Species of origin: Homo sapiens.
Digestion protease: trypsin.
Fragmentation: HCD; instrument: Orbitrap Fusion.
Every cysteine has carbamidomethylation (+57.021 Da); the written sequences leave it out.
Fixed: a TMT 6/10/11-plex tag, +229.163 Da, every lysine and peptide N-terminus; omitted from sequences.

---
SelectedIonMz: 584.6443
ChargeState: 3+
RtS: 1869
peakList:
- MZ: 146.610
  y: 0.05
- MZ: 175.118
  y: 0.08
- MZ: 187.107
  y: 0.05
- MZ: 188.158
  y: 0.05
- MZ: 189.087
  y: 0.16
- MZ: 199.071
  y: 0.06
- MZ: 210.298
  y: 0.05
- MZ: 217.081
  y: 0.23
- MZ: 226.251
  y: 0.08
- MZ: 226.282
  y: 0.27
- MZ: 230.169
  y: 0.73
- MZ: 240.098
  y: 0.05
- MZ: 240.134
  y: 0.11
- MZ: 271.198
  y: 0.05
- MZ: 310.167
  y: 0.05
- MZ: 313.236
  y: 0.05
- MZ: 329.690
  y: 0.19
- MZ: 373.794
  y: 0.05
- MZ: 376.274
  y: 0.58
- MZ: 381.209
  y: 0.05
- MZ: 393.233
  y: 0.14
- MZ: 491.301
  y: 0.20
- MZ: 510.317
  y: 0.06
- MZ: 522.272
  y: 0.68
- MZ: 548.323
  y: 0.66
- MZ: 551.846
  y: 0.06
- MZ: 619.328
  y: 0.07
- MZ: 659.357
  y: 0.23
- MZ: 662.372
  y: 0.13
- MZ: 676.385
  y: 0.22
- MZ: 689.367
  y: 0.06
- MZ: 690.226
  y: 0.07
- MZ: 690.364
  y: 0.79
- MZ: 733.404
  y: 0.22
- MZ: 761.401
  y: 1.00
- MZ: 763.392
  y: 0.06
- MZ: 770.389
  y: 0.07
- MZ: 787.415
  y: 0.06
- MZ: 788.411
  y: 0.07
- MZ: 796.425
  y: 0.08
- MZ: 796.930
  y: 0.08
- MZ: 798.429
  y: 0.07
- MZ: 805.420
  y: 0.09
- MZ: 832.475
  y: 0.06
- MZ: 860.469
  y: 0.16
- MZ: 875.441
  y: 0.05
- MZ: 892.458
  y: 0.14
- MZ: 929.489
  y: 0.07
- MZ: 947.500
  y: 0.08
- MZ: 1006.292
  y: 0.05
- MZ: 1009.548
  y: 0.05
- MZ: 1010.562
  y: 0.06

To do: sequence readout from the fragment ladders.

The precursor ion at m/z 584.6443 carries charge 3+, so its neutral mass is 1750.911 Da.

The y series is read from the C-terminus and starts from water plus a proton (19.018):
y1 376.274: +357.256 = K(+229.16)
y2 491.301: +115.027 = D
y3 548.323: +57.022 = G
y4 676.385: +128.062 = Q
y5 805.420: +129.035 = E
y6 892.458: +87.038 = S
From the end of the y ladder to the whole peptide (MH+): 859.46 = an unresolved gap

The b-ion series, read from the N-terminus, with a start of 1.007 (one proton):
b1 393.233: +392.226 = Y with the terminal +229.16
b2 522.272: +129.039 = E
b3 619.328: +97.056 = P
b4 690.364: +71.036 = A
b5 761.401: +71.037 = A
b6 860.469: +99.068 = V
b7 947.500: +87.031 = S

The peptide matched here is YEPAAVSEQGDK; its mass is calculated as 1750.914 Da.

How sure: very strong, 99%
Peak labels: y(1) (376.27); y(2) (491.30); y(3) (548.32); y(4) (676.39); y(5) (805.42); y(6) (892.46); b(1) (393.23); b(2) (522.27); b(3) (619.33); b(4) (690.36); b(5) (761.40); b(6) (860.47); b(7) (947.50); y(4)-NH3 (659.36); y(4)-H2O 2+ (329.69); y(5)-H2O (787.42); b(7)-H2O (929.49); a(4) (662.37); a(5) (733.40); a(6) (832.48); internal-VS (187.11); internal-SE-CO (189.09); internal-SE-H2O (199.07); internal-SE (217.08); internal-PAA (240.13); whole tag (230.17)